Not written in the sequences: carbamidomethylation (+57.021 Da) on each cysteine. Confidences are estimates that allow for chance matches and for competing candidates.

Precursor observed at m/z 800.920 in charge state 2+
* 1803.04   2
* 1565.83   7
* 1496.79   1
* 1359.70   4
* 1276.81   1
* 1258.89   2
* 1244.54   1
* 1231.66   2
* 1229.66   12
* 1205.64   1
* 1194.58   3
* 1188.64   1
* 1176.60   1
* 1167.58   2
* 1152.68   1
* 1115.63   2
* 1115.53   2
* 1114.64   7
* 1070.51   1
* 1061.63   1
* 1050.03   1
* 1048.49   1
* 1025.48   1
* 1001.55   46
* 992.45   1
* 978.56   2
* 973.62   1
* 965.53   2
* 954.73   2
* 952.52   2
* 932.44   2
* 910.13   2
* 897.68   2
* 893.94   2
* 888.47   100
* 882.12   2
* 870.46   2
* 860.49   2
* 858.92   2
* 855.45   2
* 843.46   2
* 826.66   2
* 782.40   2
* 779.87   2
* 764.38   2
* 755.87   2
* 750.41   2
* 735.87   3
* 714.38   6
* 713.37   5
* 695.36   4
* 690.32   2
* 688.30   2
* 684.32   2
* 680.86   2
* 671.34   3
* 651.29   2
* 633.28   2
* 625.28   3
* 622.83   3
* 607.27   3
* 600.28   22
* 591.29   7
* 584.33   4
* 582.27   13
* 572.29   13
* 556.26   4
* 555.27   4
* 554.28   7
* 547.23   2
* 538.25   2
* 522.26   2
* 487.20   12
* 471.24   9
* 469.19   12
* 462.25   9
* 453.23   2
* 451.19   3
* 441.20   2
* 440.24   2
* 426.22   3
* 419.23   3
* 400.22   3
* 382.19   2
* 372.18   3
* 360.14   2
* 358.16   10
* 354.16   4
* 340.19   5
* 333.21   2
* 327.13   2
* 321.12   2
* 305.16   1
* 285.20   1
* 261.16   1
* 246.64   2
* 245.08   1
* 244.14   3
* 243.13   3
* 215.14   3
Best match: ELEDLLSPLEESVK
Probability: 0.99
Modifications: none
Formula: C70H117N15O27
Theoretical neutral mass: 1599.8243 Da
Bonds covered: 8 of 13
Protein: Nuclear pore glycoprotein p62 (Nup62, Q63850)
Taxon: Mus musculus
Neutral mass: 1599.825 Da
Marked peaks: 333.21 -> y3; 462.25 -> y4; 591.29 -> y5; 888.47 -> y8; 1001.55 -> y9; 1114.64 -> y10; 1229.66 -> y11; 243.13 -> b2; 372.18 -> b3; 487.20 -> b4; 600.28 -> b5; 713.37 -> b6; 870.46 -> y8-H2O; 671.34 -> y12-NH3++; 354.16 -> b3-H2O; 469.19 -> b4-H2O; 582.27 -> b5-H2O; 695.36 -> b6-H2O; 782.40 -> b7-H2O; 215.14 -> a2; 340.19 -> internal PLE; 471.24 -> internal LEDL; 556.26 -> internal PLEES

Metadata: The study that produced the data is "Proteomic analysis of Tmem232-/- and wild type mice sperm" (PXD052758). The sample was prepared from Mus musculus. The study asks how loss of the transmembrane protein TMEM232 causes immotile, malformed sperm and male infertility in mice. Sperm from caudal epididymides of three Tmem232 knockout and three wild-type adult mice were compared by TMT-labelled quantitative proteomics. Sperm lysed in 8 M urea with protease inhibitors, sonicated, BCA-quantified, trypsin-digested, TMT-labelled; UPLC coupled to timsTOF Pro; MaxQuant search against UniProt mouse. The sample: material: sperm from caudal epididymis; time: 8 weeks old; multiplexed genotypes: Tmem232 knockout and wild type. The sample was digested using trypsin. Instrument of acquisition: timsTOF Pro. Note that fragments of known charge are reported as if singly charged.